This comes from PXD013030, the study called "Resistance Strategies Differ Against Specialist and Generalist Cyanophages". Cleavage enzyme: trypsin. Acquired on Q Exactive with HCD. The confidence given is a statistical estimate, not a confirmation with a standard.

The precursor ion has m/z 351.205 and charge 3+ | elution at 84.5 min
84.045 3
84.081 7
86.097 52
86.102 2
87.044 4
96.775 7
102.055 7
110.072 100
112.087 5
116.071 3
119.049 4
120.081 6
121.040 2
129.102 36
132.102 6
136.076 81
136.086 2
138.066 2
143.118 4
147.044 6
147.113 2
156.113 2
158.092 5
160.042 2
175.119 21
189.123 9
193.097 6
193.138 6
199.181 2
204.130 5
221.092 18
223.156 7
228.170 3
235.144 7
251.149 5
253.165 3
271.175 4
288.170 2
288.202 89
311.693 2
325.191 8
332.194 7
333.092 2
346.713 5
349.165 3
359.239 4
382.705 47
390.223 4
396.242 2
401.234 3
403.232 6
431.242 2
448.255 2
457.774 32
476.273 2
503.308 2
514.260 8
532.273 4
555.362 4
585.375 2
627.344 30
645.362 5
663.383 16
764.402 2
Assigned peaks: y(1) 175.119 | y(2) 288.202 | y(3) 403.232 | y(4) 532.273 | y(5) 645.362 | y(6)^2+ 401.234 | y(7)^2+ 457.774 | b(2) 251.149 | b(3)^2+ 204.130 | b(5)^2+ 325.191 | b(6) 764.402 | b(6)^2+ 382.705 | y(1)-17 158.092 | y(2)-17 271.175 | y(4)-18 514.260 | y(5)-18 627.344 | b(3)-17 390.223 | b(4)-17 503.308 | a(2) 223.156 | E-18 immonium 84.045 | L/I immonium 86.097 | E immonium 102.055 | H immonium 110.072 | R-17 immonium 112.087
Proposed peptide: HLRLEDIR
Assignment confidence: 0.99
Next best: none
Modifications: none
Elemental formula: C45H78N16O13
Calculated monoisotopic mass: 1050.5934 Da
Precursor neutral mass: 1050.593 Da
Residues whose order the peaks leave open: none